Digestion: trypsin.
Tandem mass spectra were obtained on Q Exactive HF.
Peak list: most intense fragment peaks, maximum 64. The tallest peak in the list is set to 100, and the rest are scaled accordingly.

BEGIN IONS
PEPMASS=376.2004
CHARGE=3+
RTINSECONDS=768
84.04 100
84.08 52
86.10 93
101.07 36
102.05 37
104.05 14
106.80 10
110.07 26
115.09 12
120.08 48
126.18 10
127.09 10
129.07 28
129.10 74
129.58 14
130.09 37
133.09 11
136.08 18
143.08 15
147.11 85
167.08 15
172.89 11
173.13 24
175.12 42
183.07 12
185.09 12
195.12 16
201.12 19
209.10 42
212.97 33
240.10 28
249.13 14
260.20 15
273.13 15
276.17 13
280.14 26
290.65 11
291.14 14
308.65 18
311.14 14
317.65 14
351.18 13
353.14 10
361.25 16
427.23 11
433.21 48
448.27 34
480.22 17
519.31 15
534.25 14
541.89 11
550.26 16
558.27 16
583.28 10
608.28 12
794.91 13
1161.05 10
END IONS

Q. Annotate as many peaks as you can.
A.
147.11  y1 +K
260.20  y2 +L
361.25  y3 +T
448.27  y4 +S
519.31  y5 +A
143.08  b2 +AA
280.14  b3 +H
351.18  b4 +A
480.22  b5 +E
608.28  b6 +Q
129.10  y1-H2O
130.09  y1-NH3
115.09  a2
84.04  imm. E-H2O
84.08  imm. K-NH3
86.10  imm. L/I
101.07  imm. Q
102.05  imm. E
110.07  imm. H

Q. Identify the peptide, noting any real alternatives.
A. AAHAEQASTLK (almost certain, 99%)

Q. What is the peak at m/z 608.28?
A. What appears at m/z 608.28 is b6, namely the first 6 residues (AAHAEQ), charge 1+.